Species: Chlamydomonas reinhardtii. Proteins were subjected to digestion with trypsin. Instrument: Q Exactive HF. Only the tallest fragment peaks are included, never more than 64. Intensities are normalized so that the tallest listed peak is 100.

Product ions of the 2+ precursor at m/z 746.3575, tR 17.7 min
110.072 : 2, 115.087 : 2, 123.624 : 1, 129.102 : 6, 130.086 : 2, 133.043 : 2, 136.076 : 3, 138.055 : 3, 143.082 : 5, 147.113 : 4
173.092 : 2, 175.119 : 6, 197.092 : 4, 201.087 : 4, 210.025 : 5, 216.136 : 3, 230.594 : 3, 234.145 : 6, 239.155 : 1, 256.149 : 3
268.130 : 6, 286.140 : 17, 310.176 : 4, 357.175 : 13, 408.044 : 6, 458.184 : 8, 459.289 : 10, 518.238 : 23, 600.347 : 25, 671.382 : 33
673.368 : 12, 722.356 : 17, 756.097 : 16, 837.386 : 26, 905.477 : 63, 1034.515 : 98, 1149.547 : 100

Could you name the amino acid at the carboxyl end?
R, arginine.

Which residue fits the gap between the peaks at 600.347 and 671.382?
Delta = 71.035; match: alanine (A) (residue mass 71.037).

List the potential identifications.
AAAEDEYAATGGPLR, probability 99%

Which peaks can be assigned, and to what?
115.087 [a2]; 136.076 [imm. Y]; 143.082 [b2]; 173.092 [internal-AT]; 175.119 [y1]; 201.087 [internal-AE]; 458.184 [b5]; 600.347 [y6]; 671.382 [y7]; 905.477 [y9]; 1034.515 [y10]; 1149.547 [y11]

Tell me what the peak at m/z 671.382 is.
The signal at m/z 671.382 is annotated y7: the last 7 residues (ATGGPLR), charge 1+.

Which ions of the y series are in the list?
y1, y6, y7, y9, y10 and y11.

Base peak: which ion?
m/z: 1149.547 | Ion: y11 | Description: the last 11 residues (DEYAATGGPLR), charge 1+